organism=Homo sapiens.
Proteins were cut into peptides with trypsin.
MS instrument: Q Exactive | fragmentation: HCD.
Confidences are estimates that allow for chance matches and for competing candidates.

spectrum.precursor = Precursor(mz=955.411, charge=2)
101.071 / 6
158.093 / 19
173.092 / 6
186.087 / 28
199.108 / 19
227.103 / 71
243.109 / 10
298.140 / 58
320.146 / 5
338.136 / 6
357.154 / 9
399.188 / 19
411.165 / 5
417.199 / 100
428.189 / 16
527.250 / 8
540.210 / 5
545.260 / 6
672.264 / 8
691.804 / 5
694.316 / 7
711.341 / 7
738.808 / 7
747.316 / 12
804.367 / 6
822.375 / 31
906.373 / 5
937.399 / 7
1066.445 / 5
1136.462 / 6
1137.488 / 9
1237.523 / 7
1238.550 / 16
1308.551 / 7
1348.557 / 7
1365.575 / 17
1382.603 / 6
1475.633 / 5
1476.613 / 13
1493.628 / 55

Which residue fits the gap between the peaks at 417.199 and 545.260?
Difference 128.061, in line with glutamine (Q) (residue mass 128.059).

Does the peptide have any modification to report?
No, nothing to report.

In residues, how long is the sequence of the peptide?
Residue count: 18.

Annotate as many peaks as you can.
320.15 is y3 +EAT, 417.20 is y4 +P, 545.26 is y5 +Q, 186.09 is b2 +NA, 243.11 is b3 +G, 357.15 is b4 +N, 428.19 is b5 +A, 672.26 is b7 +ED, 906.37 is b9 +PH, 1136.46 is b11 +TE, 1237.52 is b12 +T, 1365.58 is b13 +Q, 1493.63 is b14 +Q, 747.32 is b14++, 173.09 is y2-H2O, 399.19 is y4-H2O, 527.25 is y5-H2O, 411.17 is b5-NH3, 540.21 is b6-NH3, 1476.61 is b14-NH3, 738.81 is b14-NH3++, 158.09 is a2, 199.11 is internal-PE-CO, 227.10 is internal-PE, 298.14 is internal-PEA, 694.32 is internal-PHTETQ, 101.07 is immonium Q

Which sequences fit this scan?
NAGNAEDPHTETQQPEAT
Certainty: 99%

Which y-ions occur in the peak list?
y3, y4 and y5.

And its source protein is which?
BAG family molecular chaperone regulator 3 (BAG3, O95817), residues 538 to 555.

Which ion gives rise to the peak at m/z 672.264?
The annotation at m/z 672.264 is b7, which stands for the first 7 residues (NAGNAED), charge 1+.